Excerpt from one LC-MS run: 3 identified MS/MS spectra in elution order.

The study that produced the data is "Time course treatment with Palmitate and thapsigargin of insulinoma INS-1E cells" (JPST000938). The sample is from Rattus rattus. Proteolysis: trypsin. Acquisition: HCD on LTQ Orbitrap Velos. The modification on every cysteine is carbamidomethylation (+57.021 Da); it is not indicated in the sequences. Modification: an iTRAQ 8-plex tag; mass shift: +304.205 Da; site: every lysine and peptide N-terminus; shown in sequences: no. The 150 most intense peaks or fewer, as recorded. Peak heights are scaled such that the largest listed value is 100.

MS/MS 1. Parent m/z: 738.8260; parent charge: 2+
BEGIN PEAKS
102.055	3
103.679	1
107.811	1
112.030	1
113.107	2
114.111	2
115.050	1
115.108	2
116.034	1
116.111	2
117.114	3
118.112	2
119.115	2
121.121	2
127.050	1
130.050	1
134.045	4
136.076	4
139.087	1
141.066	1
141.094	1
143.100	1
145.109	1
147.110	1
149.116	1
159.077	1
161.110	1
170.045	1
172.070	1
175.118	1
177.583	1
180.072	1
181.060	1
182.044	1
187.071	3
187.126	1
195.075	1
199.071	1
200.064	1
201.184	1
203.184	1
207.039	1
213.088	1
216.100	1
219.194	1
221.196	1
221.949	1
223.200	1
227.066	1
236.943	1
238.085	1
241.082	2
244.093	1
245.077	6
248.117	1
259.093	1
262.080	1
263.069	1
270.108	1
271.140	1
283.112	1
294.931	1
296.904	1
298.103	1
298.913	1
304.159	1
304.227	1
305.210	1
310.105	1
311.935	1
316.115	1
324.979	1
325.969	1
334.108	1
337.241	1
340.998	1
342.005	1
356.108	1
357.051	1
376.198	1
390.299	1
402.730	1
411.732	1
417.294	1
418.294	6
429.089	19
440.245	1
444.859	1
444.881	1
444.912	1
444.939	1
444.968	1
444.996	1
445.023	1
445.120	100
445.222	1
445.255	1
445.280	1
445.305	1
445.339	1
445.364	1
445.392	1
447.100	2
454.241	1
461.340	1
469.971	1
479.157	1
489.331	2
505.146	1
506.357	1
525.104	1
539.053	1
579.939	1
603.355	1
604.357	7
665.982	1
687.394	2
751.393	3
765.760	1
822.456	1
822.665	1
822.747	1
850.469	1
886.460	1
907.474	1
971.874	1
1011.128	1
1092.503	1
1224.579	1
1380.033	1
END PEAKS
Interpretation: LADM[Oxidation]YGGGEED
Estimated confidence: 99%
Other contenders: nothing close
Molecular formula: C54[13C]7H93N14[15N]O25S | Explained intensity: 24% | Bond coverage: 5 of 10 | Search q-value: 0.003
Fragment matches:
102.055	imm(E)
113.107	tag reporter
114.111	tag reporter
115.108	tag reporter
116.034	y1-18
116.111	tag reporter
117.114	tag reporter
118.112	tag reporter
119.115	tag reporter
121.121	tag reporter
134.045	y1
136.076	imm(Y)
245.077	y2-18
305.210	cleaved tag
390.299	a1
418.294	b1
461.340	a2
489.331	b2
604.357	b3
687.394	b4-64
751.393	b4
907.474	b6-64

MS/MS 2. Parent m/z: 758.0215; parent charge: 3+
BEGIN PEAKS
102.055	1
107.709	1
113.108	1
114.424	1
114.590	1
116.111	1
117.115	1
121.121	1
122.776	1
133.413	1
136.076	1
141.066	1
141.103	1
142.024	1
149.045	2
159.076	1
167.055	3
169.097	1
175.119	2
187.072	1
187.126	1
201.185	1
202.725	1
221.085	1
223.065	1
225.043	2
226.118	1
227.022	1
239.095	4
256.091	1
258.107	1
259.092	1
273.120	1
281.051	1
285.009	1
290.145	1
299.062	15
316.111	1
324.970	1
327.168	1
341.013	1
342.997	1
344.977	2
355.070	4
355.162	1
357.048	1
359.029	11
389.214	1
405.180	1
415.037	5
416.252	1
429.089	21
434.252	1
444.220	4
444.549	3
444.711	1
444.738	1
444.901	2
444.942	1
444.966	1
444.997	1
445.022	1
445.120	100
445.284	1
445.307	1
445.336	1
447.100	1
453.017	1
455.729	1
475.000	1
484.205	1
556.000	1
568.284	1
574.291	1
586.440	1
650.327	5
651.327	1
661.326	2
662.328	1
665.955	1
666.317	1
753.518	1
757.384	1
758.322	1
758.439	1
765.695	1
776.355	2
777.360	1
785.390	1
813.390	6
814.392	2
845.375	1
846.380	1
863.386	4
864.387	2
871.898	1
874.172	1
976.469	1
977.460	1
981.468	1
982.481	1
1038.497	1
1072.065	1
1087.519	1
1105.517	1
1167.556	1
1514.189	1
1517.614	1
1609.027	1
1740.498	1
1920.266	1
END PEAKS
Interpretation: ETDYPAGEELSDSGQVDR
Estimated confidence: 90%
Other contenders: nothing close
Molecular formula: C87[13C]7H146N25[15N]O39 | Explained intensity: 16% | Bond coverage: 14 of 17 | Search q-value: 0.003
Fragment matches:
102.055	imm(E)
113.108	tag reporter
116.111	tag reporter
117.115	tag reporter
121.121	tag reporter
136.076	imm(Y)
175.119	y1
273.120	y2-17
290.145	y2
389.214	y3
434.252	b1
574.291	y5
650.327	b3
651.327	b3 M+1
661.326	y6
662.328	y6 M+1
776.355	y7
777.360	y7 M+1
785.390	a4
813.390	b4
814.392	b4 M+1
845.375	y8-18
846.380	y8-18 M+1
863.386	y8
864.387	y8 M+1
976.469	y9
977.460	y9 M+1
981.468	b6
982.481	b6 M+1
1038.497	b7
1087.519	y10-18
1105.517	y10
1167.556	b8

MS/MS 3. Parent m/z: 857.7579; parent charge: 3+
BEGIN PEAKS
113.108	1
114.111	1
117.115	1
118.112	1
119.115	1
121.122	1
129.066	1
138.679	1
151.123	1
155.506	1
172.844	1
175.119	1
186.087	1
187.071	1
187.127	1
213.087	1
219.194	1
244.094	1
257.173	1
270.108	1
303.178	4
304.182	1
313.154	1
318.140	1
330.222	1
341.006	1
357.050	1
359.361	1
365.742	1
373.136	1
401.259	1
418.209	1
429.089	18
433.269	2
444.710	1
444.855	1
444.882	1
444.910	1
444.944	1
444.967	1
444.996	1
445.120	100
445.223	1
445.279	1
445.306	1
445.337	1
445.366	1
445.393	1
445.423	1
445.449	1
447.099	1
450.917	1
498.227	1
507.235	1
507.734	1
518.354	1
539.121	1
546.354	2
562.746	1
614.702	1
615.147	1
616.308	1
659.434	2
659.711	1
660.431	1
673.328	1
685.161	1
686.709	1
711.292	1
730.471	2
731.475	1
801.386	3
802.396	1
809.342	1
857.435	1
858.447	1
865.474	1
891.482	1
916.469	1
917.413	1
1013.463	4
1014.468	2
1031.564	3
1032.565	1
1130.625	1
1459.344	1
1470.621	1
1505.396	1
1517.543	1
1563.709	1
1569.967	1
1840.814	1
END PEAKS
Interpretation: QILAADDVGDAGQPDGAGPTDQR
Estimated confidence: 90%
Other contenders: nothing close
Molecular formula: C99[13C]7H171N32[15N]O41 | Explained intensity: 18% | Bond coverage: 13 of 22 | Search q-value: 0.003 | Protein match: Zinc finger and BTB domain-containing protein 7A (Zbtb7a, Q9QZ48)
Fragment matches:
113.108	tag reporter
114.111	tag reporter
117.115	tag reporter
118.112	tag reporter
119.115	tag reporter
121.122	tag reporter
175.119	y1
303.178	y2
304.182	y2 M+1
418.209	y3
433.269	b1
498.227	y10-18^2
507.235	y10^2
507.734	y10^2 M+1
518.354	a2
546.354	b2
562.746	y11-17^2
616.308	y5
659.434	b3
660.431	b3 M+1
673.328	y6
730.471	b4
731.475	b4 M+1
801.386	y8
802.396	y8 M+1
1013.463	y10
1014.468	y10 M+1
1031.564	b7
1032.565	b7 M+1
1130.625	b8